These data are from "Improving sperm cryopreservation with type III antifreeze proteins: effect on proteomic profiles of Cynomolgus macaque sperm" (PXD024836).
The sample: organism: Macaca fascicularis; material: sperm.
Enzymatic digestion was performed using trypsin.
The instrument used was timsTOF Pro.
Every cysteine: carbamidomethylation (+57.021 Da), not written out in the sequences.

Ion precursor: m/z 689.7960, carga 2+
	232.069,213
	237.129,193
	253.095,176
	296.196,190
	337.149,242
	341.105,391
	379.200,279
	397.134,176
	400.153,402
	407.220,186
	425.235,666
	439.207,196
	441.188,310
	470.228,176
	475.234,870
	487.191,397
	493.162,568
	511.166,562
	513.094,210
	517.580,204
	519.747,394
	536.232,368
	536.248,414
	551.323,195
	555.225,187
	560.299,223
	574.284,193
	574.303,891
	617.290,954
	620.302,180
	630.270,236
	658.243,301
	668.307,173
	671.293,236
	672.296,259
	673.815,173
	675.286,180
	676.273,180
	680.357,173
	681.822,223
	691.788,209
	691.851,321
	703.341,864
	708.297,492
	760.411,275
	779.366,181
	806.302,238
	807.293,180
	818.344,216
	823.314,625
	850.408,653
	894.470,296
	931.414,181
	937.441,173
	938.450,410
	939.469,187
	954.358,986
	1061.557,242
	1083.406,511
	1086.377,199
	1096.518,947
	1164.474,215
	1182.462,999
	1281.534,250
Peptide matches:
1) [Gln->pyro-Glu]-QNDTSFEVHYR 95%
Mods: cyclisation to pyroglutamate on the N-terminus; Formula: C60H83N17O21; Intensity explained: 23%; Bond coverage: 6 of 10; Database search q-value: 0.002; Observed mass: 1377.577 Da
Interpreted peaks: b3 (341.105) | y3 (475.234) | b5-18 (511.166) | y8^2+ (519.747) | y4 (574.303) | b6-18 (658.243) | y5 (703.341) | y6 (850.408) | y7 (937.441)
Looks chimeric with: PVVEMDGDEMTR (2+), giving b4 (425.235) | b6 (671.293) | y7 (823.314) | y8 (954.358) | y10 (1182.462) | y11 (1281.534)